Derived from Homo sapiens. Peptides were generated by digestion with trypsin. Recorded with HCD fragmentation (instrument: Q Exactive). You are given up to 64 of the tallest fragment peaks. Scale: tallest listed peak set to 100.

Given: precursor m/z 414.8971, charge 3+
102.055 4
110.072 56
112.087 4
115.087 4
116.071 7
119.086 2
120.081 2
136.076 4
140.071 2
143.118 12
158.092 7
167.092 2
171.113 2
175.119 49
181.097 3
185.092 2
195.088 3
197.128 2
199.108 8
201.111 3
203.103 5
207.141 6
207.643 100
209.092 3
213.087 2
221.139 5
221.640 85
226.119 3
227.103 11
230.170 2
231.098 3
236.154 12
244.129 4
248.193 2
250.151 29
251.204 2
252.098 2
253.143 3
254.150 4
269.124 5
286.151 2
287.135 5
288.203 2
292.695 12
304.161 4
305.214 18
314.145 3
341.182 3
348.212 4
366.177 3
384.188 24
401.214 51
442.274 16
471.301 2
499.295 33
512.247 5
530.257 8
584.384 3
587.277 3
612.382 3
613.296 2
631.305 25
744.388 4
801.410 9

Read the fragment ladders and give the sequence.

The precursor at m/z 414.8971, charge 3+, has a neutral mass of 1241.669 Da.

In the y series, reading runs from the C-terminus and begins at water plus a proton (19.018):
y1 175.119: +156.101 = R
y2 304.161: +129.042 = E
y3 401.214: +97.053 = P
y4 530.257: +129.043 = E
y5 631.305: +101.048 = T
y6 744.388: +113.083 = L/I
y7 801.410: +57.022 = G
Going from the last y ion to the whole peptide (MH+): 441.27 = H with the terminal +304.21

b series from the N-terminal end, starting value H+ (1.007):
b1 442.274: +441.267 = H with the terminal +304.21
b2 499.295: +57.021 = G
b3 612.382: +113.087 = L/I

With a calculated mass of 1241.669 Da, (+304.21)-HGLTEPER is the matched peptide. The mass differences alone cannot distinguish L from I.

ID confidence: confident
Matched peaks:
| m/z | ion |
|---|---|
| 175.119 | y1 |
| 304.161 | y2 |
| 401.214 | y3 |
| 201.111 | y3++ |
| 530.257 | y4 |
| 631.305 | y5 |
| 744.388 | y6 |
| 801.410 | y7 |
| 442.274 | b1 |
| 221.640 | b1++ |
| 499.295 | b2 |
| 250.151 | b2++ |
| 612.382 | b3 |
| 158.092 | y1-NH3 |
| 286.151 | y2-H2O |
| 287.135 | y2-NH3 |
| 384.188 | y3-NH3 |
| 512.247 | y4-H2O |
| 613.296 | y5-H2O |
| 348.212 | b4-H2O++ |
| 471.301 | a2 |
| 584.384 | a3 |
| 143.118 | int(GL-CO) |
| 171.113 | int(GL) |
| 199.108 | int(EP-CO) |
| 203.103 | int(TE-CO) |
| 209.092 | int(EP-H2O) |
| 213.087 | int(TE-H2O) |
| 227.103 | int(EP) |
| 231.098 | int(TE) |
| 102.055 | imm E |
| 110.072 | imm H |
| 112.087 | imm R-NH3 |
| 305.214 | whole tag |